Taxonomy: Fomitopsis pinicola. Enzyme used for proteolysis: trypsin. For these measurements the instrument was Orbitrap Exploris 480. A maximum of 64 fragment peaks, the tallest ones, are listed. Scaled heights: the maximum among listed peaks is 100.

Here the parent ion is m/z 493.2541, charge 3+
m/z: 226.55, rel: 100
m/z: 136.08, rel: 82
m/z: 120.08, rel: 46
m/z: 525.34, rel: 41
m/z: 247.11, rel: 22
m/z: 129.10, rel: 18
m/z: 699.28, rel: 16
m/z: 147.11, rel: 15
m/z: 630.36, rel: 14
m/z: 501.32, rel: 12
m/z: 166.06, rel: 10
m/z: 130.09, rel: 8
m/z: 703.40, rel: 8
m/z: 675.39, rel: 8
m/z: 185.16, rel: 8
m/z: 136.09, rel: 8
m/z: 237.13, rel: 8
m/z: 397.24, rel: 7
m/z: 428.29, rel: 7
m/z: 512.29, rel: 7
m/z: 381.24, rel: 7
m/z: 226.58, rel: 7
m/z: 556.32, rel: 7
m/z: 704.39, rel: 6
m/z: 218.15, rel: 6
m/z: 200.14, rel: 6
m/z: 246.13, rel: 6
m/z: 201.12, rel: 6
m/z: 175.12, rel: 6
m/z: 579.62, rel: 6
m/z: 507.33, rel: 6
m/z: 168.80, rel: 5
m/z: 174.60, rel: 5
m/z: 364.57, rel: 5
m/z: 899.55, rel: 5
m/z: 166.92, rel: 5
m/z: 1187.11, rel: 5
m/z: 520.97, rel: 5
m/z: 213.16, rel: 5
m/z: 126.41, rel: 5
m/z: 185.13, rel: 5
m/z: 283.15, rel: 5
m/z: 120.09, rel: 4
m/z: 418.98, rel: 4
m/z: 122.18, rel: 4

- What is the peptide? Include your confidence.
  QYYFDVHPPLAK
Certainty: 0.99

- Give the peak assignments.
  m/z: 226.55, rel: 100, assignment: none
m/z: 136.08, rel: 82, assignment: Imm-Y
m/z: 120.08, rel: 46, assignment: Imm-F
m/z: 525.34, rel: 41, assignment: y5
m/z: 247.11, rel: 22, assignment: none
m/z: 129.10, rel: 18, assignment: y1-H2O
m/z: 699.28, rel: 16, assignment: b5-H2O
m/z: 147.11, rel: 15, assignment: y1
m/z: 630.36, rel: 14, assignment: none
m/z: 501.32, rel: 12, assignment: none
m/z: 166.06, rel: 10, assignment: none
m/z: 130.09, rel: 8, assignment: y1-NH3
m/z: 703.40, rel: 8, assignment: none
m/z: 675.39, rel: 8, assignment: none
m/z: 185.16, rel: 8, assignment: none
m/z: 136.09, rel: 8, assignment: none
m/z: 237.13, rel: 8, assignment: int. VH
m/z: 397.24, rel: 7, assignment: none
m/z: 428.29, rel: 7, assignment: y4
m/z: 512.29, rel: 7, assignment: y9^2
m/z: 381.24, rel: 7, assignment: y7^2
m/z: 226.58, rel: 7, assignment: none
m/z: 556.32, rel: 7, assignment: none
m/z: 704.39, rel: 6, assignment: none
m/z: 218.15, rel: 6, assignment: y2
m/z: 200.14, rel: 6, assignment: y2-H2O
m/z: 246.13, rel: 6, assignment: none
m/z: 201.12, rel: 6, assignment: y2-NH3
m/z: 175.12, rel: 6, assignment: none
m/z: 579.62, rel: 6, assignment: none
m/z: 507.33, rel: 6, assignment: none
m/z: 168.80, rel: 5, assignment: none
m/z: 174.60, rel: 5, assignment: none
m/z: 364.57, rel: 5, assignment: none
m/z: 899.55, rel: 5, assignment: none
m/z: 166.92, rel: 5, assignment: none
m/z: 1187.11, rel: 5, assignment: none
m/z: 520.97, rel: 5, assignment: none
m/z: 213.16, rel: 5, assignment: none
m/z: 126.41, rel: 5, assignment: none
m/z: 185.13, rel: 5, assignment: int. LA
m/z: 283.15, rel: 5, assignment: none
m/z: 120.09, rel: 4, assignment: none
m/z: 418.98, rel: 4, assignment: none
m/z: 122.18, rel: 4, assignment: none